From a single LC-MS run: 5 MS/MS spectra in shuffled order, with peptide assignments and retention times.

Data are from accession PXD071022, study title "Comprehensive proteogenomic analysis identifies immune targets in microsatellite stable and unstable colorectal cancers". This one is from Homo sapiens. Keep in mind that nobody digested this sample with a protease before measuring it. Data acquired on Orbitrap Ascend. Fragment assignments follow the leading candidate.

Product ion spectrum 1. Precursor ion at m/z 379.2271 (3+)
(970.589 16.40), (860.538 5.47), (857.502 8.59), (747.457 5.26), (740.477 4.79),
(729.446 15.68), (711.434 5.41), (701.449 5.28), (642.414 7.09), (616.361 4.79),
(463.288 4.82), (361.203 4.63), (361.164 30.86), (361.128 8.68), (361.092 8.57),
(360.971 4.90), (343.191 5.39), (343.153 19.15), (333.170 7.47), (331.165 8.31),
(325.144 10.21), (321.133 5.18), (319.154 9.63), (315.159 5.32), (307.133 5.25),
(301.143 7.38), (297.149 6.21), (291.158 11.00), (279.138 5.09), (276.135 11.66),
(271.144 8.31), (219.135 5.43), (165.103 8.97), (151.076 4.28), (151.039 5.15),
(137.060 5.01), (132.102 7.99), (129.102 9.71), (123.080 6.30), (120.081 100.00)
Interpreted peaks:
132.102  y1 +L
219.135  y2 +S
747.457  y6
860.538  y7 +I
276.135  b2 +FQ
729.446  y6-H2O
970.589  y8-H2O
120.081  immonium F
Suggested sequence: FQIKRLMSL (99%)
Elution time: 88.5 minutes

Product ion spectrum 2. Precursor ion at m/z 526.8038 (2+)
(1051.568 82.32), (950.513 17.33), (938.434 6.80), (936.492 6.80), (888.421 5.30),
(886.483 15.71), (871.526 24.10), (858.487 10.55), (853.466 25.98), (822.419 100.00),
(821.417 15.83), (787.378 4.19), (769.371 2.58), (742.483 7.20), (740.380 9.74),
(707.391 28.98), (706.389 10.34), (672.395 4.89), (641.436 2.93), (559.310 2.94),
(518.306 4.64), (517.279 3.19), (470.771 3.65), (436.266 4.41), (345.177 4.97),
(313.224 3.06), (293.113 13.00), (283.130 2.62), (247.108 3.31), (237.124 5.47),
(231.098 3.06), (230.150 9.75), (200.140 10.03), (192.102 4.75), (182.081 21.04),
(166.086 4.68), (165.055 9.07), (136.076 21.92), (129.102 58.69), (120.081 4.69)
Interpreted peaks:
182.081  y1 +Y
740.380  y6
853.466  y7 +I
200.140  b2 +AK
313.224  b3 +I
641.436  b6 +KSL
742.483  b7 +T
871.526  b8 +E
436.266  b8++
293.113  y2-H2O
136.076  immonium Y
Suggested sequence: AKIKSLTEY (99%)
Elution time: 41.9 minutes

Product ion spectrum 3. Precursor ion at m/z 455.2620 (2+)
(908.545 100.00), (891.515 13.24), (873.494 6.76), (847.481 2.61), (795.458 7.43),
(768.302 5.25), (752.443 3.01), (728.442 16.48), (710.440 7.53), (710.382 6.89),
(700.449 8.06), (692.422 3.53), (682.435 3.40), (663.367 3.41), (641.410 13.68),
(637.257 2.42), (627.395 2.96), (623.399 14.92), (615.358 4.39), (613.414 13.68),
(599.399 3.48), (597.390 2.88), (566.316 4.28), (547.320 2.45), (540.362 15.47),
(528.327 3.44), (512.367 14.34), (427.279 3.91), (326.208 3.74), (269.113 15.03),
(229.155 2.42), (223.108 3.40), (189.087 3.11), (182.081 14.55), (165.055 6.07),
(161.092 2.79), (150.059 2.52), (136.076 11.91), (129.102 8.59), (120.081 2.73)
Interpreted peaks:
182.081  y1 +Y
269.113  y2 +S
427.279  b4
540.362  b5 +I
641.410  b6 +T
728.442  b7 +S
623.399  b6-H2O
512.367  a5
613.414  a6
700.449  a7
136.076  immonium Y
Suggested sequence: RKAAITSY (99%)
Elution time: 24.0 minutes

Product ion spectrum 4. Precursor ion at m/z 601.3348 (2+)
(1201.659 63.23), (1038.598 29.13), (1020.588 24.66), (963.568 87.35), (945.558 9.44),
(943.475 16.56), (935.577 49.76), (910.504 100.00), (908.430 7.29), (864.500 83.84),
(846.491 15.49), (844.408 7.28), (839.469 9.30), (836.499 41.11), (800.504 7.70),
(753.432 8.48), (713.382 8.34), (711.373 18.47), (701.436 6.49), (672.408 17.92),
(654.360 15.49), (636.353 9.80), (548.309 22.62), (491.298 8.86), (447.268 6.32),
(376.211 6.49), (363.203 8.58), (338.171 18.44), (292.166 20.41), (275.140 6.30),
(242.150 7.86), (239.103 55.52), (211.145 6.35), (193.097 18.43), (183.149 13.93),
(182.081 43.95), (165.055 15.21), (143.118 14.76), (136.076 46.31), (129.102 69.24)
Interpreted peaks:
182.081  y1 +Y
239.103  y2 +G
338.171  y3 +V
548.309  y5 +PI
711.373  y6 +Y
839.469  y7 +K
910.504  y8 +A
1038.598  y9 +K
292.166  b2 +YK
363.203  b3 +A
491.298  b4 +K
654.360  b5 +Y
376.211  b6++ +P
864.500  b7 +I
963.568  b8 +V
1020.588  b9 +G
275.140  b2-NH3
636.353  b5-H2O
846.491  b7-H2O
945.558  b8-H2O
836.499  a7
935.577  a8
1201.659  prec
183.149  internal PI-CO
211.145  internal PI
136.076  immonium Y
Suggested sequence: YKAKYPIVGY (99%)
Elution time: 60.2 minutes

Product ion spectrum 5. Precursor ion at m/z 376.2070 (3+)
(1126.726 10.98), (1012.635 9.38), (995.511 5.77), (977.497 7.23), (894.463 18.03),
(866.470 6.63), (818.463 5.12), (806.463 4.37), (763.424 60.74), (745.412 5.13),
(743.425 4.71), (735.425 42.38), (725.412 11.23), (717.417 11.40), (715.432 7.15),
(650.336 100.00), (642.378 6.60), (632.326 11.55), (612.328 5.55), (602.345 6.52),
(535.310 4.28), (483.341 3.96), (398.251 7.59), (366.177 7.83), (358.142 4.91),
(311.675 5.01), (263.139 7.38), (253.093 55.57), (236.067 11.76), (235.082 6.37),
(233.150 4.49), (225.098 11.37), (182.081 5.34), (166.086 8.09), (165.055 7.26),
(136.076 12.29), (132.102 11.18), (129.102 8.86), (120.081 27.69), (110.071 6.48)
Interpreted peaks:
132.102  y1 +L
233.150  y2 +T
253.093  b2 +DH
366.177  b3 +I
650.336  b5 +QR
763.424  b6 +I
894.463  b7 +M
995.511  b8 +T
743.425  y6-H2O
235.082  b2-H2O
632.326  b5-H2O
745.412  b6-H2O
977.497  b8-H2O
225.098  a2
735.425  a6
866.470  a7
398.251  internal IQR
535.310  internal HIQR
110.071  immonium H
Suggested sequence: DHIQRIMTL (99%)
Elution time: 66.8 minutes